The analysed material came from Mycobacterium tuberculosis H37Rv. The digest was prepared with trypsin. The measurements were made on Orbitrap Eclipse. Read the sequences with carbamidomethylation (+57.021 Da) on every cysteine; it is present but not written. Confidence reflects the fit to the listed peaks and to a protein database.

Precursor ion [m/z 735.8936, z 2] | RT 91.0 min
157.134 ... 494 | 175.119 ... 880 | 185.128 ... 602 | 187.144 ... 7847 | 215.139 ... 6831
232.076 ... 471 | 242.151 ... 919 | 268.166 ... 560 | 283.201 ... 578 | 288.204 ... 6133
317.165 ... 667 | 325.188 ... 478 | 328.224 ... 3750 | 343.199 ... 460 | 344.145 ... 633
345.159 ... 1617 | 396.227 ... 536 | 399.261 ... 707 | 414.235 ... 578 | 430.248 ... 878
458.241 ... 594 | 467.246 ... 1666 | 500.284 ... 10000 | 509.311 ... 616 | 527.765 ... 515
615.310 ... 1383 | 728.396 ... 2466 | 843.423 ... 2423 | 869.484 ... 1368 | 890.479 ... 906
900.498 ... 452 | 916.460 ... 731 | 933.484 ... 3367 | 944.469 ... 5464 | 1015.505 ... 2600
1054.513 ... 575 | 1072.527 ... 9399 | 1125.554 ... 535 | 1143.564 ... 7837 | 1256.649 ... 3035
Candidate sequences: {"TLLAGATDLDPDLR": 0.99}
Calculated monoisotopic mass: 1469.7726 Da
Precursor mass error: +0.1 ppm
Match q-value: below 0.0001
From protein: Putative S-adenosyl-L-methionine-dependent methyltransferase Rv3767c (Rv3767c, P9WFH5)
Protein positions: 61-74
Species: Mycobacterium tuberculosis
Measured neutral mass: 1469.773 Da
Stretches of unproven order: T1-L2, P11-D12
Explained peaks: y1 (175.119), y2 (288.204), y4 (500.284), y5 (615.310), y6 (728.396), y7 (843.423), y8 (944.469), y9 (1015.505), y10 (1072.527), y11 (1143.564), y12 (1256.649), b2 (215.139), b3 (328.224), b4 (399.261), y10-H2O (1054.513), y10-H2O²⁺ (527.765), y11-H2O (1125.554), b6-H2O (509.311), a2 (187.144), int LA-CO (157.134), int LA (185.128), int LAG (242.151), int DLD (344.145)